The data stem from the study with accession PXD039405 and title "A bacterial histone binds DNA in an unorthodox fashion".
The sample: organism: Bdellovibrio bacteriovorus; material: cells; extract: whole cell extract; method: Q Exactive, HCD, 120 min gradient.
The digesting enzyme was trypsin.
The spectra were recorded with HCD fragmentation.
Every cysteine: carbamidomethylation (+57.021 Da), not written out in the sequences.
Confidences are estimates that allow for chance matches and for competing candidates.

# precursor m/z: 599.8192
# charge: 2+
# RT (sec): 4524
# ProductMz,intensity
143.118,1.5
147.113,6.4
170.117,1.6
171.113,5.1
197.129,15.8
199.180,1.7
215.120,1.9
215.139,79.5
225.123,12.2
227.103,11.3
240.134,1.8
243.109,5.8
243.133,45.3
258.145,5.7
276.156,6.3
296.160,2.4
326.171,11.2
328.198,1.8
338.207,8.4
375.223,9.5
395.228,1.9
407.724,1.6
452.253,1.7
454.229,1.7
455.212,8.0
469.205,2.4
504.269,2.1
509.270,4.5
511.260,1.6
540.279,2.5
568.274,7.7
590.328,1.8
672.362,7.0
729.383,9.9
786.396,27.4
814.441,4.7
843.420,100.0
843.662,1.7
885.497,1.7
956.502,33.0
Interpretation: ELLGGGAPEVEK [high]
Modified residues: none; Formula: C52H87N13O19; Monoisotopic mass: 1197.6241 Da; Intensity explained: 88%; Bond coverage: 9 of 11; Source protein: Protein containing CheY-like receiver (B9G79_06920, A0A1Z3N764); Position in protein: 234-245; Taxon: Bdellovibrio bacteriovorus; Precursor neutral mass: 1197.624 Da
Explained peaks:
internal LG-CO	143.118
y1	147.113
internal LG	171.113
a2	215.139
b2-H2O	225.123
internal PE	227.103
internal GGGA	243.109
b2	243.133
y2-H2O	258.145
y2	276.156
internal PEV	326.171
b3-H2O	338.207
y3	375.223
b4-H2O	395.228
b5-H2O	452.253
internal PEVE	455.212
y4	504.269
b6-H2O	509.270
y6	672.362
y7	729.383
y8	786.396
y9	843.420
y10	956.502